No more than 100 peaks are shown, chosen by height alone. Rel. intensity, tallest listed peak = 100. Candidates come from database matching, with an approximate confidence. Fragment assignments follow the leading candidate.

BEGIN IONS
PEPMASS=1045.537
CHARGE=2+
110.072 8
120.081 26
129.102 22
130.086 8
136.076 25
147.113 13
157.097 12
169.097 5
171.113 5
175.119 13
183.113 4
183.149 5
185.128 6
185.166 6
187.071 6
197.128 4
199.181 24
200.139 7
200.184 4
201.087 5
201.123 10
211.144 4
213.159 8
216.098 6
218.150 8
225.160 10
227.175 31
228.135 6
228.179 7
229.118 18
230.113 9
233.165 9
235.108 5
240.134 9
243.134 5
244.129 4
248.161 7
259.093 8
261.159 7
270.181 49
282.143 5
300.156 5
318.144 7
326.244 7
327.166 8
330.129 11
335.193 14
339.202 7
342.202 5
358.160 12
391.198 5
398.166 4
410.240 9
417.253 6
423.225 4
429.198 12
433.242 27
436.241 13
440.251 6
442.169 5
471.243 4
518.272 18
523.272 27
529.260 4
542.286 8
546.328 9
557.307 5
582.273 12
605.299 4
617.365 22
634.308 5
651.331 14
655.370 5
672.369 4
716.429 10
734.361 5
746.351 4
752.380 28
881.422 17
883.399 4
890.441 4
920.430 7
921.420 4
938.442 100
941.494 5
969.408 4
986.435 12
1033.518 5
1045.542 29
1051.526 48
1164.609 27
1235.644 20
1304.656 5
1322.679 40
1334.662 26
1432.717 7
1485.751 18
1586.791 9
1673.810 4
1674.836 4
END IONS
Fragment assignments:
y1 +K 147.113
y2 +T 248.161
y3 +S 335.193
y4 +T 436.241
y5 +S 523.272
y6 +Q 651.331
y7 +T 752.380
y8 +E 881.422
y9 +G 938.442
y10 +I 1051.526
y11 +L 1164.609
y12 +A 1235.644
y13 +S 1322.679
y14 +Y 1485.751
y15 +T 1586.791
y16 +S 1673.810
b2 +GV 157.097
b3 +I 270.181
b4 +F 417.253
y1-NH3 130.086
y6-NH3 634.308
y7-H2O 734.361
y9-H2O 920.430
y9-NH3 921.420
y10-H2O 1033.518
a2 129.102
precursor²⁺ 1045.542
int. IG 171.113
int. AL 185.128
int. VI-CO 185.166
int. GE 187.071
int. LI-CO 199.181
int. VI 213.159
int. QS 216.098
int. LI 227.175
int. TQ 230.113
int. IF-CO 233.165
int. FS 235.108
int. IF 261.159
int. IGE-H2O 282.143
int. IGE 300.156
imm F 120.081
imm Y 136.076
int. LI-CO+i 200.184
int. LI+i 228.179
Top hit: GVIFSTYSALIGETQSTSTK 0.99
Elemental formula: C92H148N22O33
Theoretical neutral mass: 2089.0579 Da
Cleavages seen: 18 of 19
Neutral mass: 2089.059 Da

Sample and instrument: The study's record names Spodoptera frugiperda and Trichoplusia ni. Experimental condition: strain: Sf21; material: cells; extract: tryptic peptides, high pH reversed-phase prefractionated; method: MaxQuant Andromeda peak list, HCD FTMS. Protein cleavage by trypsin. Note that fragments of known charge are reported as if singly charged.